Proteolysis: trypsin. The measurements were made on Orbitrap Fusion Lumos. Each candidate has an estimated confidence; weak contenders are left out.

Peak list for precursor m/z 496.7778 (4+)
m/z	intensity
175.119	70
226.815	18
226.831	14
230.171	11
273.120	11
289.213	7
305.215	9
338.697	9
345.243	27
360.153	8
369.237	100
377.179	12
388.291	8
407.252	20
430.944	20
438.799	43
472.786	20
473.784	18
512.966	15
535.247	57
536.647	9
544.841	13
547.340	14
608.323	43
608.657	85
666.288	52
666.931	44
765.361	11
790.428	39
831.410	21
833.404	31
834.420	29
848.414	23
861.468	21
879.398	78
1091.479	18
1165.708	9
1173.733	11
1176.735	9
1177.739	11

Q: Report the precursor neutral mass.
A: In daltons, 1983.082, from (m/z − 1.00728) × 4.

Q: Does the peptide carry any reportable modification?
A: Yes. Reportable: a TMTpro tag on the N-terminus and a TMTpro tag on K2.

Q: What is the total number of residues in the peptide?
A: The peptide has 12 residues.

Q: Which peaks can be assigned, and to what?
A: y1 175.119, y3 377.179, y5 535.247, y6 666.288, y7 765.361, y8 879.398, y10 1091.479, b4³⁺ 369.237, b5³⁺ 407.252, b8³⁺ 512.966, b9³⁺ 536.647, y2-NH3 273.120, y3-NH3 360.153, b2-NH3²⁺ 438.799, b4-NH3²⁺ 544.841, intact tag 305.215

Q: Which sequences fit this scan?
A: (tmtpro)-RK(tmtpro)PDNVMSASDR - confident

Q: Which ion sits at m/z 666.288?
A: The ion at m/z 666.288 is y6, corresponding to the last 6 residues (MSASDR), charge 1+.

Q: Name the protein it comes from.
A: MotA/TolQ/ExbB proton channel domain-containing protein (Bd1168, Q6MNS0), residues 92 to 103.

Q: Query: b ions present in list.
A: b4, b5, b8 and b9.